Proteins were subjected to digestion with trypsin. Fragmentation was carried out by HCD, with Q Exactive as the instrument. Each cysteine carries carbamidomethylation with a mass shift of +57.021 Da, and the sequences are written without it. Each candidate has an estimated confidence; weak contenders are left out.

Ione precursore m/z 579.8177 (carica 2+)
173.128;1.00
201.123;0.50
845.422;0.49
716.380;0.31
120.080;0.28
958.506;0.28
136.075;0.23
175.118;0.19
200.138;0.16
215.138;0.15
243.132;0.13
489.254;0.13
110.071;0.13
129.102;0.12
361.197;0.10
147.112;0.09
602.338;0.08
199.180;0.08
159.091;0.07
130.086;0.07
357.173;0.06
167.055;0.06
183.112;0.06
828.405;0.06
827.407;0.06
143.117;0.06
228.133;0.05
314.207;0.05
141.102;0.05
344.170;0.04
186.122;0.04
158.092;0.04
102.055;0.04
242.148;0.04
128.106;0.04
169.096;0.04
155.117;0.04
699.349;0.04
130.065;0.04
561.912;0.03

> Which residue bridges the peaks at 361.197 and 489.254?
Taking the difference yields 128.057, in agreement with glutamine (Q), residue mass 128.059.

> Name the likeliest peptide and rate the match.
SLIENLQWR - 0.99

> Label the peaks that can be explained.
175.118	y1
361.197	y2
489.254	y3
602.338	y4
716.380	y5
845.422	y6
958.506	y7
201.123	b2
314.207	b3
158.092	y1-NH3
344.170	y2-NH3
699.349	y5-NH3
827.407	y6-H2O
183.112	b2-H2O
173.128	a2
200.138	NL-CO internal
215.138	IE-CO internal
228.133	NL internal
242.148	LQ internal
243.132	IE internal
357.173	IEN internal
102.055	imm E
159.091	imm W
828.405	y6-H2O+i

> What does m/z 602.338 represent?
m/z 602.338 is labelled y4, which refers to the last 4 residues (LQWR), charge 1+.